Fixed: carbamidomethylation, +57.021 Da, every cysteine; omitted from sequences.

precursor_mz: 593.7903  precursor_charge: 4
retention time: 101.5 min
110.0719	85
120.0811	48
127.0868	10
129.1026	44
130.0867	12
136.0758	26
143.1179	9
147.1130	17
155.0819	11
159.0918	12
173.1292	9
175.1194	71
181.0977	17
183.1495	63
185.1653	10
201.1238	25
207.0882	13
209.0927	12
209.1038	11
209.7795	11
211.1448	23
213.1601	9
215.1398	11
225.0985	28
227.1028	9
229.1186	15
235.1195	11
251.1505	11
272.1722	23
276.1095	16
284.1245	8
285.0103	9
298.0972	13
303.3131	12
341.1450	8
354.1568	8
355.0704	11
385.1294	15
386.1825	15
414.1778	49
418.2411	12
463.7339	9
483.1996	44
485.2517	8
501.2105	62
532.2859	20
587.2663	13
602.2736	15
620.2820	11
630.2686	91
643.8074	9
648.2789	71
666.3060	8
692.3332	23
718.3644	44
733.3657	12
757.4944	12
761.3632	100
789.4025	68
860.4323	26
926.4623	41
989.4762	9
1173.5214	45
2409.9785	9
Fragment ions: imm. H at 110.0719 | imm. F at 120.0811 | imm. Y at 136.0758 | imm. W at 159.0918 | internal-IS-CO at 173.1292 | y1+ at 175.1194 | internal-PI-CO at 183.1495 | internal-LV-CO at 185.1653 | internal-IS at 201.1238 | internal-HS-H2O at 207.0882 | internal-EP-H2O at 209.0927 | internal-HA at 209.1038 | internal-PI at 211.1448 | internal-LV at 213.1601 | internal-HS at 225.0985 | internal-EP at 227.1028 | internal-VE at 229.1186 | internal-CH at 298.0972 | internal-SCH at 385.1294 | a3+ at 386.1825 | b3+ at 414.1778 | y3+ at 418.2411 | y7++ at 463.7339 | b4-H2O+ at 483.1996 | internal-HSFL at 485.2517 | b4+ at 501.2105 | y4+ at 532.2859 | y9++ at 587.2663 | a5+ at 620.2820 | b5-H2O+ at 630.2686 | y10++ at 643.8074 | b5+ at 648.2789 | internal-PISCHA at 666.3060 | y11++ at 692.3332 | y5+ at 718.3644 | a6+ at 733.3657 | b6+ at 761.3632 | y6+ at 789.4025 | b7+ at 860.4323 | y7+ at 926.4623 | b8+ at 989.4762 | y9+ at 1173.5214
Peptide call: [Acetyl]-AYHSFLVEPISCHAWNKDR [firm, 99%]
Chemical formula: C107H154N30O30S; Theoretical neutral mass: 2371.1168 Da; Intensity explained: 81%; Bond coverage: 14 of 18; Neutral mass: 2371.132 Da; Residues the ladder does not order: A1-H3, S11-C12, K17-D18

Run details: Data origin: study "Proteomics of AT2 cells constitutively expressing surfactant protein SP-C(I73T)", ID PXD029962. Source species: Mus musculus. The sample: strain: C57BL/6J; material: isolated lung alveolar type 2 cells; genotype: Sftpc I73T knock-in (I73T/CreERT). Cleaved with trypsin. Instrument used: Q Exactive HF. Fragmentation used: HCD.